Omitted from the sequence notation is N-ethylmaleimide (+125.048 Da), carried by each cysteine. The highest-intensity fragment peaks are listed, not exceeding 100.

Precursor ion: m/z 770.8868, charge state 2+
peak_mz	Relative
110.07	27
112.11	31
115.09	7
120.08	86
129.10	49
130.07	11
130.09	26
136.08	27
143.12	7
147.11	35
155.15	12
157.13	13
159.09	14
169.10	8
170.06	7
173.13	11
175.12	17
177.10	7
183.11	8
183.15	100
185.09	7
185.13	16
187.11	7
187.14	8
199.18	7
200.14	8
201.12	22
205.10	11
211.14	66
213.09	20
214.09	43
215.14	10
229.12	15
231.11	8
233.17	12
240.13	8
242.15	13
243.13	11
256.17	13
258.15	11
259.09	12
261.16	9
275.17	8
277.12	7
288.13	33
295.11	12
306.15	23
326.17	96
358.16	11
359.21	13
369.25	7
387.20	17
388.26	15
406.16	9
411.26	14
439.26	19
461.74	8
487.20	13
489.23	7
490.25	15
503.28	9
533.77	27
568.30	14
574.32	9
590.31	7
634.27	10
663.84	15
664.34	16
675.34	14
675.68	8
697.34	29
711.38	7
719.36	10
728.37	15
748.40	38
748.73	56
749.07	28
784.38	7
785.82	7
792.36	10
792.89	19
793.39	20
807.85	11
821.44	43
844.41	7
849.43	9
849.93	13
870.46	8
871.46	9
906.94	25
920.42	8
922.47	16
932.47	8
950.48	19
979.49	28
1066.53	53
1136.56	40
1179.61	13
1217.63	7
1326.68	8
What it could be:
- GFTVWEPYLDVSK (prob. 99%)
Modifications: none; Mass error: -1.2 ppm; Intensity explained: 24%; Bonds covered: 6 of 12; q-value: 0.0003; Species: Drosophila melanogaster; Measured neutral mass: 1539.759 Da
Peaks accounted for: [(120.08, "Imm-F"), (129.10, "y1-18"), (130.09, "y1-17"), (136.08, "Imm-Y"), (147.11, "y1"), (159.09, "Imm-W"), (177.10, "a2"), (205.10, "b2"), (288.13, "b3-18"), (306.15, "b3"), (387.20, "b4-18"), (489.23, "int PYLD"), (821.44, "y7"), (932.47, "y8-18"), (950.48, "y8"), (1136.56, "y9"), (1217.63, "y10-18")]

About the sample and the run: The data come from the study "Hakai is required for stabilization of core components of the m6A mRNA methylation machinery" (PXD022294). The sample was sourced from Drosophila melanogaster. Proteolysis was carried out with trypsin. Tandem mass spectra were obtained on Q Exactive Plus by means of HCD fragmentation.